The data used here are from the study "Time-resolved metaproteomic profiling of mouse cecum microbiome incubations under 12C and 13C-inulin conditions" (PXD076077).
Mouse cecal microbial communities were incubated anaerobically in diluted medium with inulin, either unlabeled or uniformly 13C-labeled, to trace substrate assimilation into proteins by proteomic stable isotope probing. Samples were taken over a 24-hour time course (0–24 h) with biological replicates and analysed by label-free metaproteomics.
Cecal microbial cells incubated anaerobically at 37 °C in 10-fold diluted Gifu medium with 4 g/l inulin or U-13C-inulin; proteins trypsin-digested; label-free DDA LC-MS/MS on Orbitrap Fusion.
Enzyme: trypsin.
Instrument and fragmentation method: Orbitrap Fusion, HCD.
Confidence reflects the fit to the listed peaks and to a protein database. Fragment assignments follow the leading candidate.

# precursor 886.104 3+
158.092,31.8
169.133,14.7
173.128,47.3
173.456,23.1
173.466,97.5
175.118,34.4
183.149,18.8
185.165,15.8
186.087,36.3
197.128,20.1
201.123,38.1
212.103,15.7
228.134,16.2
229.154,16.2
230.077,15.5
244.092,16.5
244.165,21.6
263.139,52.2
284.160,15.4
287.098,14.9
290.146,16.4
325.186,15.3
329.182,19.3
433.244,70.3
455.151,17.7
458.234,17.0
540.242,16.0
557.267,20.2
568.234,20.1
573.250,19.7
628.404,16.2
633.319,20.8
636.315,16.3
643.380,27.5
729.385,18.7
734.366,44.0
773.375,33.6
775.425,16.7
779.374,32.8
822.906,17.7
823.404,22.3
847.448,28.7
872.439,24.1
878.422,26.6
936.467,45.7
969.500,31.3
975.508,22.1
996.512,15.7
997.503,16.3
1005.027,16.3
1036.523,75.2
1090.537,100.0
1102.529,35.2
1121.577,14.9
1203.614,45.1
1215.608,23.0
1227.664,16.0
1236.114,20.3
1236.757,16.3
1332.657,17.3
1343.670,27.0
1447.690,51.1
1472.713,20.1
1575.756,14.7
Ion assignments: 175.118 is y1 +R, 636.315 is y5, 773.375 is y6 +H, 872.439 is y7 +V, 1102.529 is y9 +TE, 1215.608 is y10 +L, 1343.670 is y12 +GA, 1472.713 is y13 +E, 822.906 is y15^2+ +TA, 936.467 is y17^2+ +VQ, 1036.523 is y19^2+ +SL, 1121.577 is y21^2+ +GI, 1236.114 is y23^2+ +ND, 186.087 is b2 +NA, 878.422 is y16-NH3^2+, 455.151 is b5-NH3, 568.234 is b6-NH3, 158.092 is a2, 287.098 is internal NDG, 329.182 is internal VQT, 823.404 is y15^2+ M+1
Matches:
* NANDGISLVQTAEGALTEVHSM(+15.99)LNR, probability 99%
Elemental formula: C109H182N34O41S
Backbone bonds with an ion: 13 of 24
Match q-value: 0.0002
Measured neutral mass: 2655.290 Da
Order taken from the database: N1-A2, N3-D4, G5-I6, S7-L8, V9-Q10, T11-A12, G14-A15, T17-E18, S21-N24